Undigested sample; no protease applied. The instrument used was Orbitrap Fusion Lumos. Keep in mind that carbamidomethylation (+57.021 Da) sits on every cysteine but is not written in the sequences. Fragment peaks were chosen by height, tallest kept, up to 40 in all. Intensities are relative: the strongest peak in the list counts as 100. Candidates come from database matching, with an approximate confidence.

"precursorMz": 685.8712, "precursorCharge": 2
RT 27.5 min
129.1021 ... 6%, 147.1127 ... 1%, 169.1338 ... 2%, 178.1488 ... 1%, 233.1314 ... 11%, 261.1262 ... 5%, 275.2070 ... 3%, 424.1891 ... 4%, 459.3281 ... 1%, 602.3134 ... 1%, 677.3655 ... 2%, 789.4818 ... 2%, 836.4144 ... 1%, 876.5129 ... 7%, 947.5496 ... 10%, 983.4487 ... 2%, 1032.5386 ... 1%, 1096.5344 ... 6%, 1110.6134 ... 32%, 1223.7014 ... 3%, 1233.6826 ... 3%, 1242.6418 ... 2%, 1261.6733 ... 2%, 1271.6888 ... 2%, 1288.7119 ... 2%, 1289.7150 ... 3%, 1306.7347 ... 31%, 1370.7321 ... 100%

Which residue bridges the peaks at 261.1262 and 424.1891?
Gap of 163.0629 observed, consistent with residue mass 163.0633 for tyrosine (Y).

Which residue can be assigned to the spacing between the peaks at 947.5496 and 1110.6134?
Between the peaks lies a gap of 163.0638, matching tyrosine (Y), for which the residue mass is 163.0633.

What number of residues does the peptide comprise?
Its length is 12 residues.

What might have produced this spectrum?
M[+15.9949]IYASSKDAIKK
Match probability: 0.99
Close rivals: nothing close

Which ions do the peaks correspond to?
129.1021 -> y1-H2O, 147.1127 -> y1, 233.1314 -> a2, 261.1262 -> b2, 275.2070 -> y2, 424.1891 -> b3, 459.3281 -> y4, 789.4818 -> y7, 876.5129 -> y8, 947.5496 -> y9, 983.4487 -> b9, 1032.5386 -> b10-CH4SO, 1096.5344 -> b10, 1110.6134 -> y10, 1223.7014 -> y11, 1370.7321 -> p

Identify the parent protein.
Cofilin-1 (CFL1, P23528), residues 115 to 126; number of other genes with the same peptide: 2.

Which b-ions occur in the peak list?
b2, b3, b9 and b10.